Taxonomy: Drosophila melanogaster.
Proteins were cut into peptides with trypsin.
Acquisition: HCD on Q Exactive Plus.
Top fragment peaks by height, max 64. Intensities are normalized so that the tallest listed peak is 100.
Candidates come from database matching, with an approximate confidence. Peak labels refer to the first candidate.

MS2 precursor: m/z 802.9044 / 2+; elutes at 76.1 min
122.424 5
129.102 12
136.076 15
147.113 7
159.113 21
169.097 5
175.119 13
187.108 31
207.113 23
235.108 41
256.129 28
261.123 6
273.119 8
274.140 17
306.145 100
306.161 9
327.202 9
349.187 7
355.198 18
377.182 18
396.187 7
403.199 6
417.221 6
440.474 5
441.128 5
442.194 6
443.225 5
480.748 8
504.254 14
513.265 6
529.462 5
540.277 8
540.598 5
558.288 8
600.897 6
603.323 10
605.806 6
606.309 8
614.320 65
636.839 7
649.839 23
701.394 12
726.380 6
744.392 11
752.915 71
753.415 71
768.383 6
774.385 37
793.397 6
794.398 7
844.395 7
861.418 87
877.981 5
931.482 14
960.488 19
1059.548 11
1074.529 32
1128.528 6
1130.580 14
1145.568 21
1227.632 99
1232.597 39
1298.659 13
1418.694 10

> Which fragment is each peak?
175.119	y1
417.221	y4
504.254	y5
603.323	y6
774.385	y8
861.418	y9
960.488	y10
480.748	y10++
1074.529	y11
1145.568	y12
1232.597	y13
1418.694	y15
187.108	b2
274.140	b3
744.392	b8
844.395	y9-NH3
169.097	b2-H2O
256.129	b3-H2O
355.198	b4-H2O
513.265	b6-H2O
726.380	b8-H2O
159.113	a2
794.398	p-NH3++
273.119	internal SAN

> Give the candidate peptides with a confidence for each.
SVSVSANVSGNVSGNAR
Confidence: 99%